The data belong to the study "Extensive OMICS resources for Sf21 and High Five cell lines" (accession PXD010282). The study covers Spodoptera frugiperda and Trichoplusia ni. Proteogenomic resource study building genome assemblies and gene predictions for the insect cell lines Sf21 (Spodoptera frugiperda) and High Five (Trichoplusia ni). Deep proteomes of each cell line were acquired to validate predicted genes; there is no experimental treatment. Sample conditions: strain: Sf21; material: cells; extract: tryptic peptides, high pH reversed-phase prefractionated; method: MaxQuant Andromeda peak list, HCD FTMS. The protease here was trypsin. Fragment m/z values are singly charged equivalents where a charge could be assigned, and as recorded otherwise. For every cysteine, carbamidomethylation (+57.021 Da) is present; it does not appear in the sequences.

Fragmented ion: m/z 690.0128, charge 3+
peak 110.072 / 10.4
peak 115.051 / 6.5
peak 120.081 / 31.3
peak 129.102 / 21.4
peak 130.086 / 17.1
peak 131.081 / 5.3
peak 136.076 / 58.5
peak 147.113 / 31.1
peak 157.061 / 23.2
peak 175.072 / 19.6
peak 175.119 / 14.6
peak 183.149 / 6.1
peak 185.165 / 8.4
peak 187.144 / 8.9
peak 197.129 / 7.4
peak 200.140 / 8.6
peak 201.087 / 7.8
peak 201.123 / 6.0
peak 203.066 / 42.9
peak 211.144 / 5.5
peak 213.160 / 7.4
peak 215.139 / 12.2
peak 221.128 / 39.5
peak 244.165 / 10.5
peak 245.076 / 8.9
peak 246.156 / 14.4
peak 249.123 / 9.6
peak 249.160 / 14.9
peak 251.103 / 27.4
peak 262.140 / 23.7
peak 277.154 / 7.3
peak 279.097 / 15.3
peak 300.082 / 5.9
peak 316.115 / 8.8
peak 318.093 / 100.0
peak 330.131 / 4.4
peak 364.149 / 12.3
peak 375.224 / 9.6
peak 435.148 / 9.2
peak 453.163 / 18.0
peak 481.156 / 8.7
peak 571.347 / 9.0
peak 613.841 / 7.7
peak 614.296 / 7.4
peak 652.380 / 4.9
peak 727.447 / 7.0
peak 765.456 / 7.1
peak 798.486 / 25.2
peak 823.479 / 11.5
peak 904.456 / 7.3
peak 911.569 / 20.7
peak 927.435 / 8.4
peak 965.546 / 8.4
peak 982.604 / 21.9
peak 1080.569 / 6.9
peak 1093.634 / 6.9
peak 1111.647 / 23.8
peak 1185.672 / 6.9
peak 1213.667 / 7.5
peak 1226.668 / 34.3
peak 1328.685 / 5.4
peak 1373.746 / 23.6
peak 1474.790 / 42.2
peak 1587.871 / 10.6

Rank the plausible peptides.
SDDYITFDEAIARPVIDK [confident]

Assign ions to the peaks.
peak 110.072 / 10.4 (none)
peak 115.051 / 6.5 (none)
peak 120.081 / 31.3 (imm(F))
peak 129.102 / 21.4 (y1-H2O)
peak 130.086 / 17.1 (y1-NH3)
peak 131.081 / 5.3 (none)
peak 136.076 / 58.5 (imm(Y))
peak 147.113 / 31.1 (y1)
peak 157.061 / 23.2 (none)
peak 175.072 / 19.6 (a2)
peak 175.119 / 14.6 (none)
peak 183.149 / 6.1 (none)
peak 185.165 / 8.4 (internal VI-CO)
peak 187.144 / 8.9 (internal IT-CO)
peak 197.129 / 7.4 (internal PV)
peak 200.140 / 8.6 (none)
peak 201.087 / 7.8 (internal EA)
peak 201.123 / 6.0 (none)
peak 203.066 / 42.9 (b2)
peak 211.144 / 5.5 (none)
peak 213.160 / 7.4 (internal VI)
peak 215.139 / 12.2 (internal IT)
peak 221.128 / 39.5 (internal TF-CO)
peak 244.165 / 10.5 (none)
peak 245.076 / 8.9 (internal DE)
peak 246.156 / 14.4 (none)
peak 249.123 / 9.6 (internal TF)
peak 249.160 / 14.9 (internal YI-CO)
peak 251.103 / 27.4 (internal DY-CO)
peak 262.140 / 23.7 (y2)
peak 277.154 / 7.3 (internal YI)
peak 279.097 / 15.3 (internal DY)
peak 300.082 / 5.9 (b3-H2O)
peak 316.115 / 8.8 (internal DEA)
peak 318.093 / 100.0 (b3)
peak 330.131 / 4.4 (none)
peak 364.149 / 12.3 (internal TFD)
peak 375.224 / 9.6 (y3)
peak 435.148 / 9.2 (none)
peak 453.163 / 18.0 (a4)
peak 481.156 / 8.7 (b4)
peak 571.347 / 9.0 (y5)
peak 613.841 / 7.7 (y11++)
peak 614.296 / 7.4 (none)
peak 652.380 / 4.9 (none)
peak 727.447 / 7.0 (y6)
peak 765.456 / 7.1 (none)
peak 798.486 / 25.2 (y7)
peak 823.479 / 11.5 (none)
peak 904.456 / 7.3 (none)
peak 911.569 / 20.7 (y8)
peak 927.435 / 8.4 (none)
peak 965.546 / 8.4 (none)
peak 982.604 / 21.9 (y9)
peak 1080.569 / 6.9 (none)
peak 1093.634 / 6.9 (y10-H2O)
peak 1111.647 / 23.8 (y10)
peak 1185.672 / 6.9 (none)
peak 1213.667 / 7.5 (none)
peak 1226.668 / 34.3 (y11)
peak 1328.685 / 5.4 (none)
peak 1373.746 / 23.6 (y12)
peak 1474.790 / 42.2 (y13)
peak 1587.871 / 10.6 (y14)

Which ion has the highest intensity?
Peak at m/z 318.093, assigned b3: the first 3 residues (SDD), charge 1+.

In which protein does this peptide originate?
Uncharacterized protein LOC118277469 isoform X1 (LOC118277469, A0A9R0EX24, Spodoptera frugiperda), residues 4136 to 4153 (not unique: other genes encoding it, 1).

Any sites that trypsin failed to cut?
Zero.

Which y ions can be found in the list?
y1, y2, y3, y5, y6, y7, y8, y9, y10, y11, y12, y13 and y14.